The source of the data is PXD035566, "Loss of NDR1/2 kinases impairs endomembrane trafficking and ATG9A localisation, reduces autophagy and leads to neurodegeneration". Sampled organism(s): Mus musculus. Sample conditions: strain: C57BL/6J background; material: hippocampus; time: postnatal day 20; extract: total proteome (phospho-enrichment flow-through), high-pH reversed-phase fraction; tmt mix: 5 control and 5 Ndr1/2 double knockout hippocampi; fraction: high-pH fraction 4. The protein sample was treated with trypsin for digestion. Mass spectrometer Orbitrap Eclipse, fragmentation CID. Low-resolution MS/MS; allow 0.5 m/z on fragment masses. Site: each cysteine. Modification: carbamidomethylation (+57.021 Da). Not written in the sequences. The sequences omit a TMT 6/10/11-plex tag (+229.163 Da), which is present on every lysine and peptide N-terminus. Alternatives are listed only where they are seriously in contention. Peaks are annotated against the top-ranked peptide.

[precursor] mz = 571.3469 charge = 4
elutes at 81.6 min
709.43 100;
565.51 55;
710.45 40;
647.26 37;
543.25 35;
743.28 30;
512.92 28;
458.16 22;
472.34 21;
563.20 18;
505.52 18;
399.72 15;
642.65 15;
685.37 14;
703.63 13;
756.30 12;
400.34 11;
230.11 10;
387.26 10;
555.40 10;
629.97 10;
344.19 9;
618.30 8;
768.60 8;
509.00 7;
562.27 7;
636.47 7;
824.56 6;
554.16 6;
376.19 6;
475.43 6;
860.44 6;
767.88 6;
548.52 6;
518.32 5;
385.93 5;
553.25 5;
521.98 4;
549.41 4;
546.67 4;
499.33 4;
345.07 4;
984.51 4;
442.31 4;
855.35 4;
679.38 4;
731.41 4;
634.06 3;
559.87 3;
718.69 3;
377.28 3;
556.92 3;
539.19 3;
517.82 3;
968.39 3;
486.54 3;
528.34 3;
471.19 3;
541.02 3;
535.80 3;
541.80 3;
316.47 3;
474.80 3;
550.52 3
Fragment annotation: 376.19 -> y(1) +K, 505.52 -> y(2) +E, 618.30 -> y(3) +I, 731.41 -> y(4) +I, 860.44 -> y(5) +E, 509.00 -> y(6) 2+ +R, 565.51 -> y(7) 2+ +L, 629.97 -> y(8) 2+ +E, 743.28 -> y(10) 2+ +PE, 647.26 -> y(12) 3+ +PK, 344.19 -> b(1) +N, 399.72 -> b(3) 2+ +PK, 512.92 -> b(5) 2+ +PE, 634.06 -> b(7) 2+ +EL, 685.37 -> y(9)-H2O 2+
Interpretation: NPKPEELREIIEK
Estimated probability: 0.99
Alternative assignments: n/a
Modifications: only the fixed ones; Molecular formula: C94[13C]12H179N22[15N]3O29; Calculated mass: 2281.3614 Da; Precursor mass error: -1.3 ppm; Matched intensity: 35%; Backbone bonds with an ion: 10 of 12; From protein: Protein PALS1 (Pals1, Q9JLB2); Location: 615-627; Organism: Mus musculus; Measured neutral mass: 2281.358 Da; Order taken from the database: P2-K3, P4-E5